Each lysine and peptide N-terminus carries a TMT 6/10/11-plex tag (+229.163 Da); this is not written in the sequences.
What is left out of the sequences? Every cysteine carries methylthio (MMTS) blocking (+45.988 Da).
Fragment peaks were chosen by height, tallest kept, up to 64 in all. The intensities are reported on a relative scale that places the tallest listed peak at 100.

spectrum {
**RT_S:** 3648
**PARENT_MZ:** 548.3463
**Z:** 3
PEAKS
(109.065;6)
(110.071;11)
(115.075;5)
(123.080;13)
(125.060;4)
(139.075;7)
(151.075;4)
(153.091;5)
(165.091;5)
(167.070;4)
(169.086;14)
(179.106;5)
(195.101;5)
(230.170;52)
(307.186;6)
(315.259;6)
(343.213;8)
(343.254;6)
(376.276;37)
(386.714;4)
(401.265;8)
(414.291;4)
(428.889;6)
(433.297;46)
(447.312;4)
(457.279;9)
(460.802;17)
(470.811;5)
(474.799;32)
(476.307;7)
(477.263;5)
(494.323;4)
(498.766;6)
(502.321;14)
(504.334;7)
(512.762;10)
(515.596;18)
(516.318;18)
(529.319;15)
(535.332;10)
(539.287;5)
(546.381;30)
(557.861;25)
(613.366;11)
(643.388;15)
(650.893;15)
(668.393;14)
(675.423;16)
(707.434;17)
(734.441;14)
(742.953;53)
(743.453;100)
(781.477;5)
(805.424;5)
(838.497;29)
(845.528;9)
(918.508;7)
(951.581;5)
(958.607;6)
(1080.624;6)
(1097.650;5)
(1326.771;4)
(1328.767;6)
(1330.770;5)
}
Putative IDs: {"IADRLGLELGK": "secure, 99%"}
PTMs: only the fixed ones
Formula: C68[13C]8H133N17[15N]2O20
Share of listed intensity explained: 40%
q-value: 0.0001
Precursor neutral mass: 1642.017 Da
Residues the ladder does not order: G6-L7
Matched peaks: 230.170 whole tag, 315.259 a1, 343.213 b4++, 343.254 b1, 376.276 y1, 414.291 b2, 433.297 y2, 529.319 b3, 546.381 y3, 557.861 y8++, 650.893 y10++, 668.393 b4-NH3, 675.423 y4, 781.477 b5-NH3, 838.497 b6-NH3, 845.528 y6, 951.581 b7-NH3, 958.607 y7, 1080.624 b8-NH3, 1097.650 b8

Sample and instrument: Species: Mus musculus. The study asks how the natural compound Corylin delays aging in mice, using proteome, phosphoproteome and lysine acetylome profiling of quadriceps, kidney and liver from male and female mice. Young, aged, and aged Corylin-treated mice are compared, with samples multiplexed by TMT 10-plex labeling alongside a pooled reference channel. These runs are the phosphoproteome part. Experimental condition: strain: C57BL/6J; material: quadriceps muscle; extract: TiO2 phosphopeptide enrichment (acetyl-lysine flow-through); sex: male; mixed groups: young, aged, aged + Corylin, pooled reference. Digestion of the proteins employed trypsin. The measurements were made on Orbitrap Fusion Lumos.